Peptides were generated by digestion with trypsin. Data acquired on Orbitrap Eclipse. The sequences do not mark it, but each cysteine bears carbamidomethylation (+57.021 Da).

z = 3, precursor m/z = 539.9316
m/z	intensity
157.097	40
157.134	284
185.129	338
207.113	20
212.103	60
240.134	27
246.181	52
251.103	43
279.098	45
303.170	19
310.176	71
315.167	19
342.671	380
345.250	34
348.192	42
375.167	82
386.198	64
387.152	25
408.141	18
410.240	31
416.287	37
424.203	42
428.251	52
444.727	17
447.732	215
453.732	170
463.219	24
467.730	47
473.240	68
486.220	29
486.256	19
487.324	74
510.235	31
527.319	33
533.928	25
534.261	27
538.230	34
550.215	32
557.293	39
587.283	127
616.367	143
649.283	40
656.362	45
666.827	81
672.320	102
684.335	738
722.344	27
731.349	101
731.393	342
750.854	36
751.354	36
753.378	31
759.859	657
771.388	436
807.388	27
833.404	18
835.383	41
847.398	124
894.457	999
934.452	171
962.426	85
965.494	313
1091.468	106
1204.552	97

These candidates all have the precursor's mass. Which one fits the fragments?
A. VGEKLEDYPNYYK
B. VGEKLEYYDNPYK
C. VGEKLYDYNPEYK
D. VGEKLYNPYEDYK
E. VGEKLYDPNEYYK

Chosen: A (VGEKLEDYPNYYK). Matched b and y ions stand at 20 for A, 10 for B, 8 for C, 8 for D and 9 for E.

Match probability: 0.99
Peak labels: y5+ (684.335) | y12++ (759.859) | b7+ (771.388) | y5++ (342.671) | b8+ (934.452) | y4+ (587.283) | y6+ (847.398) | y8+ (1091.468) | y11++ (731.349) | y9+ (1204.552) | y7+ (962.426) | internal-YPN (375.167) | y10++ (666.827) | y2+ (310.176) | y3+ (473.240) | b7++ (386.198) | internal-PN (212.103) | internal-GEKL (428.251) | b8++ (467.730) | internal-DY (279.098) | b6+ (656.362) | internal-DY-CO (251.103) | y6++ (424.203) | b2+ (157.097) | y12-H2O++ isotope (751.354) | y12-H2O++ (750.854) | internal-YPNY (538.230) | b5+ (527.319) | b7-H2O+ (753.378) | precursor-NH3+++ (534.261) | y11-H2O++ (722.344) | precursor-H2O+++ (533.928) | internal-GEK (315.167) | internal-KLED (486.256) | internal-EDY (408.141)